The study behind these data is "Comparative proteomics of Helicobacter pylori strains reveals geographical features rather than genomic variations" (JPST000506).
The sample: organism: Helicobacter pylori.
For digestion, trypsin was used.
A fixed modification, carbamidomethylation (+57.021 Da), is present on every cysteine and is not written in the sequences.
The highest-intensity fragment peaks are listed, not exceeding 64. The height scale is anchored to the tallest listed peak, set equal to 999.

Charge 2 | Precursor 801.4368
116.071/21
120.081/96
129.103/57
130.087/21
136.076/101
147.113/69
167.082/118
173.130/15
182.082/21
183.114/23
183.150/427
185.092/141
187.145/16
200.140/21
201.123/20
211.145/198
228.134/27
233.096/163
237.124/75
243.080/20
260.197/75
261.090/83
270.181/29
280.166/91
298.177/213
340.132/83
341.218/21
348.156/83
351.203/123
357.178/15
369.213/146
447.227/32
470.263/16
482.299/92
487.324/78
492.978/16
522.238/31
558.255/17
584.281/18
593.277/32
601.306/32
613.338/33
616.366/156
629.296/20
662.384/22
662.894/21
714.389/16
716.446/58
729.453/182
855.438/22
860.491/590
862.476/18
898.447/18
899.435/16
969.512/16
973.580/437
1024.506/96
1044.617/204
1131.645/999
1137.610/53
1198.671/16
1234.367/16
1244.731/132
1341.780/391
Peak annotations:
  147.113 y1
  260.197 y2
  487.324 y4
  616.366 y5
  729.453 y6
  860.491 y7
  973.580 y8
  1044.617 y9
  1131.645 y10
  1244.731 y11
  1341.780 y12
  261.090 b2
  558.255 b5
  629.296 b6
  129.103 y1-18
  130.087 y1-17
  662.384 y12-18^2+
  243.080 b2-18
  340.132 b3-18
  233.096 a2
  601.306 a6
  173.130 internal LS-28
  183.114 internal LS-18
  183.150 internal PL-28
  200.140 internal NL-28
  201.123 internal LS
  211.145 internal PL
  228.134 internal NL
  280.166 internal PLS-18
  298.177 internal PLS
  341.218 internal NLL
  357.178 internal LEN
  369.213 internal PLSA
  470.263 internal LENL
  482.299 internal PLSAI
  613.338 internal PLSAIM
Proposed peptide: EMPLSAIMLENLLK
How sure: confident, 99%
Mods: none | Chemical formula: C71H124N16O21S2 | Theoretical neutral mass: 1600.8568 Da | Intensity explained: 80% | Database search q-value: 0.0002 | Protein's organism: Helicobacter pylori | Observed mass: 1600.859 Da